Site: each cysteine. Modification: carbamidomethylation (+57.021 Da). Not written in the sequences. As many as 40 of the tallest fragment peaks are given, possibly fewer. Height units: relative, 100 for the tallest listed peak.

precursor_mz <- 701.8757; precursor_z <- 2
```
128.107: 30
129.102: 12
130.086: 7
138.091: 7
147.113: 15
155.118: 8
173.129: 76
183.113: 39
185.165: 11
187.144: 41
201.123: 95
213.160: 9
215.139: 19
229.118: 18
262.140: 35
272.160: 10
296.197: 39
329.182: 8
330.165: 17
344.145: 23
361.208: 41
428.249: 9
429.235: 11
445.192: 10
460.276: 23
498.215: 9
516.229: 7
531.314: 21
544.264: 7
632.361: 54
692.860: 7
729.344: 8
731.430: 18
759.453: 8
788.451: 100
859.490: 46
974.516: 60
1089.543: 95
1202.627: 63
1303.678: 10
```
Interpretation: VTLDDAGVTAVVDK
Reliability: 0.99
Calculated monoisotopic mass: 1401.7351 Da
Matched intensity: 90%
Bonds covered: 13 of 13
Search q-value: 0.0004
Peak assignments:
```
128.107: 30 = n/a
129.102: 12 = y1-H2O
130.086: 7 = y1-NH3
138.091: 7 = n/a
147.113: 15 = y1
155.118: 8 = n/a
173.129: 76 = a2
183.113: 39 = b2-H2O
185.165: 11 = n/a
187.144: 41 = int(TL-CO)
201.123: 95 = b2
213.160: 9 = n/a
215.139: 19 = int(TL)
229.118: 18 = int(LD)
262.140: 35 = y2
272.160: 10 = int(VTA)
296.197: 39 = b3-H2O
329.182: 8 = int(AGVT)
330.165: 17 = int(TLD)
344.145: 23 = int(LDD)
361.208: 41 = y3
428.249: 9 = n/a
429.235: 11 = b4
445.192: 10 = int(TLDD)
460.276: 23 = y4
498.215: 9 = n/a
516.229: 7 = n/a
531.314: 21 = y5
544.264: 7 = b5
632.361: 54 = y6
692.860: 7 = n/a
729.344: 8 = n/a
731.430: 18 = y7
759.453: 8 = n/a
788.451: 100 = y8
859.490: 46 = y9
974.516: 60 = y10
1089.543: 95 = y11
1202.627: 63 = y12
1303.678: 10 = y13
```

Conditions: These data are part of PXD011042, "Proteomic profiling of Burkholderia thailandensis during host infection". The study's record names Homo sapiens and Burkholderia thailandensis. Conditions of this sample: extract: total lysate (input); fraction: gel band 10. Proteins were proteolysed with trypsin. The instrument in this experiment was Q Exactive.